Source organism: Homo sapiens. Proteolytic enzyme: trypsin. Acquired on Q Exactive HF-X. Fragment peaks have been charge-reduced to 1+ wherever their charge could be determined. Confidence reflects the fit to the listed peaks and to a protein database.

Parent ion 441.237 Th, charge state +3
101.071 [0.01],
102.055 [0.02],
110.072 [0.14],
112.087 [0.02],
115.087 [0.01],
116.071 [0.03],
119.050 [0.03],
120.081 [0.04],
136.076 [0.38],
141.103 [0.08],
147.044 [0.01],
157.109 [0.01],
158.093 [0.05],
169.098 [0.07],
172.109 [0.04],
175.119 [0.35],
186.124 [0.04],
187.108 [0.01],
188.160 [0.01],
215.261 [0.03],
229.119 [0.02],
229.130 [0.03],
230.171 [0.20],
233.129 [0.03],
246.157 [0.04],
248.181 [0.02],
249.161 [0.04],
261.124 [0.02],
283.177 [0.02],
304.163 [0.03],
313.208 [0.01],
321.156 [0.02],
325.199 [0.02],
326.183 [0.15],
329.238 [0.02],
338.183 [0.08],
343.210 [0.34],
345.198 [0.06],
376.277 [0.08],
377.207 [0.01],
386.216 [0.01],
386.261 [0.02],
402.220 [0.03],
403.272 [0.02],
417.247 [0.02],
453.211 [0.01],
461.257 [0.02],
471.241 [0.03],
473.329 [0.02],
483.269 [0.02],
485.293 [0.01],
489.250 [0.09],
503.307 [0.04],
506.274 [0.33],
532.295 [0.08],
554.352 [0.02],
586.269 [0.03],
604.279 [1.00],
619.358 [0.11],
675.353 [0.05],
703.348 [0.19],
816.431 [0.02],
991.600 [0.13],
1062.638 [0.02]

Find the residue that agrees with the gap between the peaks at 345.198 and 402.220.
Gap 57.022: glycine (G), residue mass 57.021.

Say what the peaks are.
112.087	Imm-R-NH3
136.076	Imm-Y
141.103	int PA-CO
157.109	y1-H2O
158.093	y1-NH3
169.098	int PA
172.109	y3(2+)
175.119	y1
229.130	y2-NH3
230.171	whole tag
233.129	int YP-CO
246.157	y2
261.124	int YP
325.199	y3-H2O
326.183	y3-NH3
343.210	y3
345.198	b1
402.220	b2
461.257	a3
471.241	b3-H2O
489.250	b3
506.274	y4
586.269	b4-H2O
604.279	b4
619.358	y5
675.353	a5
703.348	b5
816.431	b6

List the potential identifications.
  [+229.1629]-DGSDVIYPAR (near certain, 99%)

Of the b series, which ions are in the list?
b1, b2, b3, b4, b5 and b6.

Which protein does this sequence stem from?
DnaJ homolog subfamily B member 1 (DNAJB1, P25685), residues 250 to 259.